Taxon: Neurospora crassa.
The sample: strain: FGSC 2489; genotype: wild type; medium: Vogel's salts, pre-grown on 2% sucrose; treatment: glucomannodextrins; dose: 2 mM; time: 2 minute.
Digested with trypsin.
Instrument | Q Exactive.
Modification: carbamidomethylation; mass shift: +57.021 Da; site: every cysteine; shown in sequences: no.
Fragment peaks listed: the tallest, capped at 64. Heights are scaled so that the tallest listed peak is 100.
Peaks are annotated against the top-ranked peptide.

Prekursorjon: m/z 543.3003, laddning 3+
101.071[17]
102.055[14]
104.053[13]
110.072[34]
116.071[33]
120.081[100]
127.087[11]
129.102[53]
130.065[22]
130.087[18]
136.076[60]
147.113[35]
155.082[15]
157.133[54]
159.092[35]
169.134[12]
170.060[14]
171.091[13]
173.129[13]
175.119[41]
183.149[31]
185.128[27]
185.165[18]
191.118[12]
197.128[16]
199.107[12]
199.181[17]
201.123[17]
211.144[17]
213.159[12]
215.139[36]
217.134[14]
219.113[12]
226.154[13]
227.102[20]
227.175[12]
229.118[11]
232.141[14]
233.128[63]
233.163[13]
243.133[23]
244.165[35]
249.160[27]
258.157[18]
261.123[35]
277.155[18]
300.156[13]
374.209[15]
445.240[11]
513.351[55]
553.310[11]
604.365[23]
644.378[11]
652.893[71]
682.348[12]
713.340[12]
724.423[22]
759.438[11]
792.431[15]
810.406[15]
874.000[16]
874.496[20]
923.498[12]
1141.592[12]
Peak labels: 147.113: y1, 244.165: y2, 553.310: y5, 277.155: y5^2+, 682.348: y6, 810.406: y7, 923.498: y8, 1141.592: y10, 211.144: b2, 374.209: b3, 129.102: y1-H2O, 130.087: y1-NH3, 226.154: y2-H2O, 183.149: a2, 101.071: imm Q, 102.055: imm E, 110.072: imm H, 120.081: imm F, 136.076: imm Y
Sequence: IPYLAFLQEHATPK
Confidence in the match: confident, 99%
PTMs: none | Error: +1.3 ppm | Intensity explained: 35% | Bonds covered: 9 of 13 | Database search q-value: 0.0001 | Organism: Neurospora crassa | Precursor neutral mass: 1626.879 Da